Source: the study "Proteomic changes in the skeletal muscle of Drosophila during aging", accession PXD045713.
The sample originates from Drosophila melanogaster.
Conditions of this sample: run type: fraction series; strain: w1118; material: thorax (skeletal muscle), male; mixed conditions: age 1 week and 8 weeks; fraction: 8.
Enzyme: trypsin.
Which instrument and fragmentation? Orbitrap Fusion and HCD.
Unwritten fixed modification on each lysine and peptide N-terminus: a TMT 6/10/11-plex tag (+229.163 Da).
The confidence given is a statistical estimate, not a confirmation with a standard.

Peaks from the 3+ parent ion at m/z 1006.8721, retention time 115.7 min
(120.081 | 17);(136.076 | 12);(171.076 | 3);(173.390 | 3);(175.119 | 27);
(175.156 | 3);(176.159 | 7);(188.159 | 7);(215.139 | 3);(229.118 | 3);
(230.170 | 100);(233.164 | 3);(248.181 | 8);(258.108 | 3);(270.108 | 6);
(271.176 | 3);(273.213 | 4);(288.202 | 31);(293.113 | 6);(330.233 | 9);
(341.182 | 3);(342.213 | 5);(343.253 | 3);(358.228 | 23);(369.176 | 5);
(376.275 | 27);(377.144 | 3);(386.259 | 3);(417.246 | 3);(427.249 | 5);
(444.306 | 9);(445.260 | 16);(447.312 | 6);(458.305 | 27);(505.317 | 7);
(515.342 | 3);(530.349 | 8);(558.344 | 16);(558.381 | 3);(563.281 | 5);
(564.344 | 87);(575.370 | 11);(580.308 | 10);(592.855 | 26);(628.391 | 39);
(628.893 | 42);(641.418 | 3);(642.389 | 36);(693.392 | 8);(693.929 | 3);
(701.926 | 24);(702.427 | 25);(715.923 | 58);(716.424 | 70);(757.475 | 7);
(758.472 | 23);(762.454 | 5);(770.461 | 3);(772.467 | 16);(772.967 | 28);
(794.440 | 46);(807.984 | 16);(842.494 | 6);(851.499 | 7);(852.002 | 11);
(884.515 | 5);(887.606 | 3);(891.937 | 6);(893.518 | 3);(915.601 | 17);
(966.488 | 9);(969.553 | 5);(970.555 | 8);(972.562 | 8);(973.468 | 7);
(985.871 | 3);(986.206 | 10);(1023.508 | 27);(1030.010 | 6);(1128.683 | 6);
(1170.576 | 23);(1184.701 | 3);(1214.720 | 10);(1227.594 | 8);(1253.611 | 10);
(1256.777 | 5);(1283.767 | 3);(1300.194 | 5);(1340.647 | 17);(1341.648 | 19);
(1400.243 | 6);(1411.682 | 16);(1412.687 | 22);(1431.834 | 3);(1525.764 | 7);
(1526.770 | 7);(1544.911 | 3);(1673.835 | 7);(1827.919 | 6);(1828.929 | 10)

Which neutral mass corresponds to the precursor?
The m/z less the proton mass (1.00728), all multiplied by 3, is 3017.594 Da.

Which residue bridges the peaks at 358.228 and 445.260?
It works out to 87.032, which fits serine (S) (residue mass 87.032).

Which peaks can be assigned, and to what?
175.119: y1 +R; 288.202: y2 +L; 417.246: y3 +E; 580.308: y4 +Y; 693.392: y5 +L; 794.440: y6 +T; 966.488: y8 +GD; 1023.508: y9 +G; 1170.576: y10 +F; 358.228: b1 +Q; 445.260: b2 +S; 558.344: b3 +L; 915.601: b4 +K; 458.305: b4++; 564.344: b6++ +PD; 1184.701: b7 +G; 592.855: b7++; 1283.767: b8 +V; 642.389: b8++; 715.923: b9++ +F; 772.467: b10++ +I; 807.984: b11++ +A; 851.499: b12++ +S; 271.176: y2-NH3; 563.281: y4-NH3; 1253.611: y11-CH4SO; 1340.647: y12-CH4SO; 1411.682: y13-CH4SO; 1827.919: y17-CH4SO; 427.249: b2-H2O; 842.494: b12-H2O++; 330.233: a1; 530.349: a3; 887.606: a4; 215.139: int TL; 270.108: int PDG; 293.113: int YE; 369.176: int PDGV; 377.144: int FGGD; 558.381: int SLK; 120.081: immonium F; 136.076: immonium Y; 230.170: tag ion; 716.424: b9++ M+1; 772.967: b10++ M+1; 852.002: b12++ M+1; 1341.648: y12-CH4SO M+1; 1412.687: y13-CH4SO M+1; 1828.929: y17-CH4SO M+1

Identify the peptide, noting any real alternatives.
QSLKPDGVFIASM[Oxidation]FGGDTLYELR (confident, 99%)